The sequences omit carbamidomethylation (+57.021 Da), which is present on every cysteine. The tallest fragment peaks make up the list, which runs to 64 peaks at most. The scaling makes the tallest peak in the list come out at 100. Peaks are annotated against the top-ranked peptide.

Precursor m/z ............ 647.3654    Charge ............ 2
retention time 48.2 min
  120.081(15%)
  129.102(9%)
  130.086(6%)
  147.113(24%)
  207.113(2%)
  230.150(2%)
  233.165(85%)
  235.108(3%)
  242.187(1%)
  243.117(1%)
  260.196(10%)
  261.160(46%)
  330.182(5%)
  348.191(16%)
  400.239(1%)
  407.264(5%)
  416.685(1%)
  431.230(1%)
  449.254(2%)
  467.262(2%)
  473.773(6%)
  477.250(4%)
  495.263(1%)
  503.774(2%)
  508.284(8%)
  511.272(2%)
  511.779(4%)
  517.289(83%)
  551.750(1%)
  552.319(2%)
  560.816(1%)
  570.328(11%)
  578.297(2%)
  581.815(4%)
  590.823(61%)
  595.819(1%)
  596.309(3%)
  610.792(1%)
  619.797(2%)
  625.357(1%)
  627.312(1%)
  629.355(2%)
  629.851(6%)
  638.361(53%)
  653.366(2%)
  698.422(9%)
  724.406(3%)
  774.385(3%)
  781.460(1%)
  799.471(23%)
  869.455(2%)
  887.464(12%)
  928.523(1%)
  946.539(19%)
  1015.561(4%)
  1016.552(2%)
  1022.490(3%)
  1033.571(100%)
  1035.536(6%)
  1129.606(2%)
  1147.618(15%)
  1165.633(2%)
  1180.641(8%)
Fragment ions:
m/z 147.113: y1 +K
m/z 260.196: y2 +L
m/z 407.264: y3 +F
m/z 570.328: y4 +Y
m/z 698.422: y5 +K
m/z 799.471: y6 +T
m/z 400.239: y6++
m/z 946.539: y7 +F
m/z 473.773: y7++
m/z 1033.571: y8 +S
m/z 517.289: y8++
m/z 1180.641: y9 +F
m/z 590.823: y9++
m/z 261.160: b2 +LF
m/z 348.191: b3 +S
m/z 495.263: b4 +F
m/z 596.309: b5 +T
m/z 724.406: b6 +K
m/z 887.464: b7 +Y
m/z 1147.618: b9 +FL
m/z 129.102: y1-H2O
m/z 130.086: y1-NH3
m/z 242.187: y2-H2O
m/z 552.319: y4-H2O
m/z 781.460: y6-H2O
m/z 928.523: y7-H2O
m/z 1015.561: y8-H2O
m/z 1016.552: y8-NH3
m/z 508.284: y8-H2O++
m/z 581.815: y9-H2O++
m/z 330.182: b3-H2O
m/z 477.250: b4-H2O
m/z 578.297: b5-H2O
m/z 869.455: b7-H2O
m/z 1129.606: b9-H2O
m/z 233.165: a2
m/z 467.262: a4
m/z 638.361: p-H2O++
m/z 207.113: int. FS-CO
m/z 230.150: int. TK
m/z 235.108: int. FS
m/z 120.081: immonium F
Likeliest peptide: LFSFTKYFLK
Reliability: almost certain, 99%
Modifications: none; Formula: C67H96N12O14; Theoretical neutral mass: 1292.7169 Da; Precursor mass error: -0.5 ppm; Explained intensity: 94%; Backbone bonds with an ion: 9 of 9; Neutral mass: 1292.716 Da

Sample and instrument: Fragmentation = HCD. These are synthetic peptides, not a digest.